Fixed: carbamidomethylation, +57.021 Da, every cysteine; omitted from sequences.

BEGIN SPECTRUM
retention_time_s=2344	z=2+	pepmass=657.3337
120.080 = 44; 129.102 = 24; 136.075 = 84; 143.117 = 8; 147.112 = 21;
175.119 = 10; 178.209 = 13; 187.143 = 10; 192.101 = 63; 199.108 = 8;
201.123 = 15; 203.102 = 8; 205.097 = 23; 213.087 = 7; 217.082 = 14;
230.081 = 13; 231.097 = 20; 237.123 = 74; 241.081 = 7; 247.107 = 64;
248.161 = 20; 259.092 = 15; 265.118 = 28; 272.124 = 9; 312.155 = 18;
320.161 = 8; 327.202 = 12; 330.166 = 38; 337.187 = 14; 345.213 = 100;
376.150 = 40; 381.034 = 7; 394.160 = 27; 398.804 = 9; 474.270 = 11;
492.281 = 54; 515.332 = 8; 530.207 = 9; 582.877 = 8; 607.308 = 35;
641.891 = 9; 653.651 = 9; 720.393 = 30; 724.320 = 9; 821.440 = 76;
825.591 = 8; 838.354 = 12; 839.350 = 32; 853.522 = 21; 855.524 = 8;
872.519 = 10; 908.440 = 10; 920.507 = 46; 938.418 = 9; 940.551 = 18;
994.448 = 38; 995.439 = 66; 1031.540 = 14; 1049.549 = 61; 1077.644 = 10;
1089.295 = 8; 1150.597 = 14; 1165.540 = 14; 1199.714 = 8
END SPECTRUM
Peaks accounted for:
- 147.112: y1 +K
- 248.161: y2 +T
- 345.213: y3 +P
- 492.281: y4 +F
- 607.308: y5 +D
- 720.393: y6 +I
- 821.440: y7 +T
- 920.507: y8 +V
- 1049.549: y9 +E
- 1150.597: y10 +T
- 265.118: b2 +YT
- 394.160: b3 +E
- 129.102: y1-H2O
- 327.202: y3-H2O
- 474.270: y4-H2O
- 1031.540: y9-H2O
- 247.107: b2-H2O
- 376.150: b3-H2O
- 237.123: a2
- 199.108: internal-PT
- 201.123: internal-VT
- 203.102: internal-TE-CO
- 213.087: internal-TE-H2O
- 231.097: internal-TE
- 312.155: internal-TEV-H2O
- 330.166: internal-TEV
- 120.080: Imm-F
- 136.075: Imm-Y
Top candidate: YTEVTIDFPTK (prob. 99%)
Error: -1.7 ppm; Intensity explained: 64%; Protein's organism: Flavobacterium johnsoniae; Neutral mass: 1312.653 Da; Order taken from the database: none

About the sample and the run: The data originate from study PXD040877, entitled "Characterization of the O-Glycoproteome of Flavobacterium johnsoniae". The sample was obtained from Flavobacterium johnsoniae UW101. Conditions of this sample: strain: UW101; extract: SDS-PAGE gel bands, trypsin digest. Protease for the digest: trypsin. The peptides were measured on Orbitrap Fusion Lumos.